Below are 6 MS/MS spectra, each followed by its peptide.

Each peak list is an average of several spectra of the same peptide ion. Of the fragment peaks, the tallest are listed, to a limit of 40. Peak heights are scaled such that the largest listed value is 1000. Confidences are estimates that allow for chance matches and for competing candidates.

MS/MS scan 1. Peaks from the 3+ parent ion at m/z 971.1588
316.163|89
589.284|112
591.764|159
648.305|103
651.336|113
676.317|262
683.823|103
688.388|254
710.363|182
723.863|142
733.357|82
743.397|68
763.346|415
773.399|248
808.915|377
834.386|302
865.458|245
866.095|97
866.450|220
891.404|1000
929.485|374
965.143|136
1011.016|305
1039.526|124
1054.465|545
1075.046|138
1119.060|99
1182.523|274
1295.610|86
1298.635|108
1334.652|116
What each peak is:
b3	316.163
y5	589.284
y11++	591.764
y12++	648.305
y6	676.317
y13++	683.823
b14++	723.863
y14++	733.357
y7	763.346
b15++	773.399
b16++	808.915
y8	834.386
b17++	865.458
y25+++	866.095
y9	891.404
b18++	929.485
precursor-H2O+++	965.143
b19++	1011.016
b20++	1039.526
y10	1054.465
b21++	1075.046
y11	1182.523
y12	1295.610
y25++	1298.635
Call: IMAPNAGEIIHEAVVALQYGASSEDVAR, 90%
Mods: none | Theoretical neutral mass: 2910.4546 Da | Matched intensity: 85% | Bonds covered: 11 of 27

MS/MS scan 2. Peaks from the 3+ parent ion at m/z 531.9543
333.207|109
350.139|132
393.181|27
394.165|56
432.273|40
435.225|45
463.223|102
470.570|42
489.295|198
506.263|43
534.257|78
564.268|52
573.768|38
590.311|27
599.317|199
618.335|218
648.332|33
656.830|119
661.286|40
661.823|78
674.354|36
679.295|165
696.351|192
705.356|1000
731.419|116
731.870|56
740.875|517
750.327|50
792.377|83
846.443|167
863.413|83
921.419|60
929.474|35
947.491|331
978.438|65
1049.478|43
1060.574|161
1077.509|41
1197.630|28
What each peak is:
y3	333.207
int PDH	350.139
y4	432.273
int PDHL	463.223
y13+++	470.570
y5	489.295
a5	506.263
b5	534.257
int PDHLT	564.268
y11-H2O++	590.311
y11++	599.317
y6	618.335
y12++	656.830
int PDHLTD	679.295
y13-H2O++	696.351
y13++	705.356
y7	731.419
y14-H2O++	731.870
y14++	740.875
y8	846.443
b8	863.413
y9-H2O	929.474
y9	947.491
y10	1060.574
y11	1197.630
Call: IAPDHLTDLEGVSVK, 99%
Mods: none | Theoretical neutral mass: 1592.8410 Da | Matched intensity: 86% | Bonds covered: 12 of 14

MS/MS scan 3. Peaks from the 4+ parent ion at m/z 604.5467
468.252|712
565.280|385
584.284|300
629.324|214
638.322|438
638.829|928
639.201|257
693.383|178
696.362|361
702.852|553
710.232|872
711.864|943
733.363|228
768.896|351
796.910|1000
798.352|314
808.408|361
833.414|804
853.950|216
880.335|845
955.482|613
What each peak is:
y4	468.252
y11-H2O++	629.324
y11++	638.322
b5	639.201
y6	696.362
y12-H2O++	702.852
b6	710.232
y12++	711.864
y14++	796.910
y7	833.414
b8	880.335
Call: GYC[+57.0215]EEALGLFTDLIHLDPSHK, 90%
Mods: carbamidomethylation on C3 | Theoretical neutral mass: 2414.1576 Da | Matched intensity: 64% | Bonds covered: 9 of 20

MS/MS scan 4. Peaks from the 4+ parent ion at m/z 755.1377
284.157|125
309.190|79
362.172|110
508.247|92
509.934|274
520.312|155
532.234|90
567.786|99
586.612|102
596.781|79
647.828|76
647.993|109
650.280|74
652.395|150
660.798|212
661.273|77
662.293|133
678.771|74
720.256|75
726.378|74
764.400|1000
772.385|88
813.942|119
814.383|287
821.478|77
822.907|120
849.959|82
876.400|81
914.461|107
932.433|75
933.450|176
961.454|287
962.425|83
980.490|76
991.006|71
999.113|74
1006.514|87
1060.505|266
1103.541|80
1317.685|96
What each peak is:
y13+++	509.934
int PLLTNL	652.395
b12++	660.798
y13++	764.400
y14++	813.942
b8	814.383
y7	876.400
a9	933.450
b9	961.454
b19-NH3++	1006.514
b10	1060.505
y9	1103.541
y11	1317.685
Call: KLPSDASDFVMEAVPLLTNLLNYHDSK, 90%
Mods: none | Theoretical neutral mass: 3016.5216 Da | Matched intensity: 56% | Bonds covered: 9 of 26

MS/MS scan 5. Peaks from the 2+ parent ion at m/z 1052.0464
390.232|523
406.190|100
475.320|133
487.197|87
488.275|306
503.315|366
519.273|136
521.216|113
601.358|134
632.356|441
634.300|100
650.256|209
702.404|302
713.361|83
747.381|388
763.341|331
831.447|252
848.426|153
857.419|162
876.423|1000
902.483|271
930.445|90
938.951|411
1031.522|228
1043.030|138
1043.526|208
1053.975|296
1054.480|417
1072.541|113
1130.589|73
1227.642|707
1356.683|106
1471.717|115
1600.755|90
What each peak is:
b3	390.232
int YIE	406.190
a4	475.320
int IEDE	487.197
y4	488.275
b4	503.315
int IYIE	519.273
int YIED	521.216
y5	601.358
b5	632.356
y6	702.404
b6	747.381
y7	831.447
a7	848.426
y15++	857.419
b7	876.423
y8	902.483
y16-NH3++	930.445
y16++	938.951
y9	1031.522
precursor-H2O++	1043.030
precursor-NH3++	1043.526
b9	1072.541
y10	1130.589
y11	1227.642
y12	1356.683
y13	1471.717
y14	1600.755
Call: IIYIEDEPVEAETLNQVK, 99%
Mods: none | Theoretical neutral mass: 2102.0783 Da | Matched intensity: 83% | Bonds covered: 13 of 17

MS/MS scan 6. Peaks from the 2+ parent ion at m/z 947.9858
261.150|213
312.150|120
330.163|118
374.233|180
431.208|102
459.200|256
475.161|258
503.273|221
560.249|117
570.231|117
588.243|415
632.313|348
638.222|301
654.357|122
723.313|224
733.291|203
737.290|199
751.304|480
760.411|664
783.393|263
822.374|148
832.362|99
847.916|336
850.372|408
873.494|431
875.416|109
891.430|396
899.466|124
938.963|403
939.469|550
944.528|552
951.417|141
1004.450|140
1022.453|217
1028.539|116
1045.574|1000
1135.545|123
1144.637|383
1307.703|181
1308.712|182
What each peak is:
y2	261.150
b3-H2O	312.150
b3	330.163
y3	374.233
a4	431.208
b4	459.200
int SEEE	475.161
y4	503.273
a5	560.249
b5-H2O	570.231
b5	588.243
y5	632.313
y11++	654.357
a6	723.313
b6-H2O	733.291
b6	751.304
y6	760.411
y13++	783.393
a7	822.374
b7-H2O	832.362
y14++	847.916
b7	850.372
y7	873.494
y15++	891.430
precursor-H2O++	938.963
precursor-NH3++	939.469
y8	944.528
b8	951.417
b9-H2O	1004.450
b9	1022.453
y9-NH3	1028.539
y9	1045.574
b10	1135.545
y10	1144.637
y11	1307.703
y11 isotope	1308.712
Call: ISEEEYVTAIKEEINK, 99%
Mods: none | Theoretical neutral mass: 1893.9571 Da | Matched intensity: 93% | Bonds covered: 14 of 15

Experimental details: Sample origin: Zea mays. The spectra were recorded with CID fragmentation.